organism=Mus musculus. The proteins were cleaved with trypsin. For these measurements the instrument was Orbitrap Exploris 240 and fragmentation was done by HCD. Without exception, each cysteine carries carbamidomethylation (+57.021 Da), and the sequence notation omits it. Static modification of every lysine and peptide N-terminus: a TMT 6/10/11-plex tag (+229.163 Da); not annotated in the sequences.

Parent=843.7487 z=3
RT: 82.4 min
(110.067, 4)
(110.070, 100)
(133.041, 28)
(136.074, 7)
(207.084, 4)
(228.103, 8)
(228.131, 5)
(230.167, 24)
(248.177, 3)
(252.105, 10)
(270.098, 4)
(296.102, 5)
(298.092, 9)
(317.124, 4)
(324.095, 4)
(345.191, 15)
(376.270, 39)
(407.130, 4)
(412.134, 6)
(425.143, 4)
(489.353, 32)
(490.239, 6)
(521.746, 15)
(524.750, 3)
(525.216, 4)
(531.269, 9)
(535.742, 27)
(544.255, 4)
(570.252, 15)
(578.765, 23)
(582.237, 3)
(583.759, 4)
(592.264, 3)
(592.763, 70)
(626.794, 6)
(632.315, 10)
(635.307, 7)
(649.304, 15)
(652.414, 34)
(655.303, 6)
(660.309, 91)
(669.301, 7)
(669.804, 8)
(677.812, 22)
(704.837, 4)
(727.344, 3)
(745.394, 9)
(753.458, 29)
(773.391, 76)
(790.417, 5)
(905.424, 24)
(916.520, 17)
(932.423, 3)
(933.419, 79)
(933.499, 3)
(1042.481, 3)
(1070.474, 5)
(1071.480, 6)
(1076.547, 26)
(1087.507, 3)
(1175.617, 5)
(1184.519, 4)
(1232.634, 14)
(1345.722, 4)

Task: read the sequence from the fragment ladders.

The 3+ precursor at m/z 843.7487 corresponds to a neutral mass of 2528.224 Da.

Take water plus a proton (19.018) as the start and read the y series from the C-terminus:
y1 376.270: +357.252 = K(+229.16)
y2 489.353: +113.083 = L/I
y3 652.414: +163.061 = Y
y4 753.458: +101.044 = T
y5 916.520: +163.062 = Y
y6 1076.547: +160.027 = C(+57.02)
y7 1175.617: +99.070 = V
y8 1232.634: +57.017 = G
y9 1345.722: +113.088 = L/I
Remaining mass between the last y ion and MH+: 1183.51 = a gap (residues unknown)

b ladder, read from the N-terminal end, beginning with a proton (1.007):
b1 345.191: +344.184 = D with the terminal +229.16
b2 531.269: +186.078 = W
b3 660.309: +129.040 = E
b4 773.391: +113.082 = L/I
b5 933.419: +160.028 = C(+57.02)
b6 1070.474: +137.055 = H
b7 1184.519: +114.045 = N

We match the spectrum to DWEICHNLGVCYTYLK, calculated mass 2528.260 Da. The mass differences alone cannot distinguish L from I.

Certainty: 99%
Labelled peaks:
ion	m/z
Imm-H	110.070
b3	660.309
b5	933.419
b4	773.391
b7^2+	592.763
y1	376.270
y3	652.414
y2	489.353
y4	753.458
Imm-C(cam)	133.041
b6^2+	535.742
y6	1076.547
a5	905.424
cleaved tag	230.167
b9^2+	677.812
y5	916.520
b1	345.191
b8^2+	649.304
y8	1232.634
int(HN)	252.105
a3	632.315
b2	531.269
a4	745.394
int(CH)	298.092
b9-17^2+ iso1	669.804
Imm-Y	136.074
b9-17^2+	669.301
int(CHN)	412.134
b6 iso1	1071.480
y7	1175.617
b6	1070.474
int(CY-28)	296.102
int(NL)	228.131
y9	1345.722
int(CYT-18)	407.130
b7-18^2+	583.759
b7	1184.519
int(CYT)	425.143
int(ICHN)	525.216
int(CY)	324.095
int(GVC)	317.124
int(CH-28)	270.098
b10^2+	727.344
a6	1042.481